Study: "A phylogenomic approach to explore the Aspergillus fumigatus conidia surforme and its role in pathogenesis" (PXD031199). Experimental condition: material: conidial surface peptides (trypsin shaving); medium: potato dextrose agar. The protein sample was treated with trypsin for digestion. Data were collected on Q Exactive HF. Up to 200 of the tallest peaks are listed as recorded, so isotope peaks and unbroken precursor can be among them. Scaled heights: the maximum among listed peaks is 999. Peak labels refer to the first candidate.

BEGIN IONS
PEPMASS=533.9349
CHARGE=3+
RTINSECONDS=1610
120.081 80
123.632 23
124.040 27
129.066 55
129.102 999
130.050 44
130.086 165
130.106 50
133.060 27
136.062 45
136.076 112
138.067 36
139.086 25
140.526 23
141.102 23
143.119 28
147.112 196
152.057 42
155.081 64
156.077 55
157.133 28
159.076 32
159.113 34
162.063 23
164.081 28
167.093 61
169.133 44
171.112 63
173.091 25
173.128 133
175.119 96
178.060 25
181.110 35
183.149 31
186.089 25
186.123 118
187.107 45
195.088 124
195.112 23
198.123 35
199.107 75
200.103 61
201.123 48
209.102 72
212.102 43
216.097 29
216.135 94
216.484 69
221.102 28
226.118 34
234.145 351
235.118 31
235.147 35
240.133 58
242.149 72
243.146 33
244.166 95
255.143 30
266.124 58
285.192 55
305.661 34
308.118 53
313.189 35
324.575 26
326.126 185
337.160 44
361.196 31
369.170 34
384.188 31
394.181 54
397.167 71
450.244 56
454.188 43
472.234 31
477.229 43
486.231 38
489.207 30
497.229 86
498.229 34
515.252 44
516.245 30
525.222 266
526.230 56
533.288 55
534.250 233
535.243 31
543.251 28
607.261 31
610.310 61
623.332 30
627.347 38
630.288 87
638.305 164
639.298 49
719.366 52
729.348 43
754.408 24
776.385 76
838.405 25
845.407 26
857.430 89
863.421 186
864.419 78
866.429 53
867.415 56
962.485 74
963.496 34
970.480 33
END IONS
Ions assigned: 147.112 is y1 +K, 234.145 is y2 +S, 477.229 is y5 +GAD, 719.366 is y8 +GKG, 776.385 is y9 +G, 863.421 is y10 +S, 962.485 is y11 +V, 326.126 is b3 +MGH, 397.167 is b4 +A, 454.188 is b5 +G, 525.222 is b6 +A, 638.305 is b7 +I, 129.102 is y1-H2O, 130.086 is y1-NH3, 216.135 is y2-H2O, 516.245 is y6-H2O, 845.407 is y10-H2O, 308.118 is b3-H2O, 369.170 is a4, 497.229 is a6, 610.310 is a7, 200.103 is int AGA, 242.149 is int GAI, 243.146 is int GGK, 266.124 is int GHA, 313.189 is int AGAI, 337.160 is int HAGA, 130.106 is y1-H2O 13C, 235.147 is y2 13C, 498.229 is a6 13C, 526.230 is b6 13C, 864.419 is y10 13C, 963.496 is y11 13C
Interpretation: MGHAGAIVSGGKGGADSK
Probability: 99%
Modifications: none
Chemical formula: C65H110N22O23S
Theoretical neutral mass: 1598.7835 Da
Mass error: -0.4 ppm
Share of listed intensity explained: 51%
Backbone bonds with an ion: 11 of 17
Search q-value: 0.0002
Observed mass: 1598.783 Da